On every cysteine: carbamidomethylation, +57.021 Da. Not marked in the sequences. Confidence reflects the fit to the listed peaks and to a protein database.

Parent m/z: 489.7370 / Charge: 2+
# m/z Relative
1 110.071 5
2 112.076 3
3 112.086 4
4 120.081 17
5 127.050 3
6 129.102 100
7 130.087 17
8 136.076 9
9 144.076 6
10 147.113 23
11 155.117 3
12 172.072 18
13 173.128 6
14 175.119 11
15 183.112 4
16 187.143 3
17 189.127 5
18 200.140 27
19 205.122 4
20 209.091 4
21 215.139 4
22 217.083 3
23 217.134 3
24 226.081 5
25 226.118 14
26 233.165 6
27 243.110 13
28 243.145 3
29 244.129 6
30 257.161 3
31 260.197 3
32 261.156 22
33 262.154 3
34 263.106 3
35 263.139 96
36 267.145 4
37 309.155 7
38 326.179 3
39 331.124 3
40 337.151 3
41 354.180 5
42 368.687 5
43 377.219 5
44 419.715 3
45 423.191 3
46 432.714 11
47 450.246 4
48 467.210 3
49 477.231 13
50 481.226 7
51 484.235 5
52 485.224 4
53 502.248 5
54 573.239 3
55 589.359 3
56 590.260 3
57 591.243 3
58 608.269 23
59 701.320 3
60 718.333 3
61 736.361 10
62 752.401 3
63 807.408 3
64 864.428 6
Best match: NGAKMSENK
Confidence in the match: very high, 99%
Elemental formula: C38H67N13O15S; Precursor mass error: -0.6 ppm; Share of listed intensity explained: 53%; Cleavages seen: 7 of 8; Observed mass: 977.459 Da; Order taken from the database: S6-E7
Peak labels: 147.113 [y1]; 261.156 [y2]; 477.231 [y4]; 608.269 [y5]; 736.361 [y6]; 368.687 [y6++]; 807.408 [y7]; 864.428 [y8]; 432.714 [y8++]; 172.072 [b2]; 243.110 [b3]; 502.248 [b5]; 718.333 [b7]; 129.102 [y1-H2O]; 130.087 [y1-NH3]; 243.145 [y2-H2O]; 244.129 [y2-NH3]; 590.260 [y5-H2O]; 591.243 [y5-NH3]; 226.081 [b3-NH3]; 354.180 [b4-NH3]; 484.235 [b5-H2O]; 485.224 [b5-NH3]; 144.076 [a2]; 481.226 [prec-NH3++]; 257.161 [internal GAK]; 331.124 [internal SEN]

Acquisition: Recorded for this sample: run type: standard. Peptides were fragmented with HCD. Source: synthetic peptides.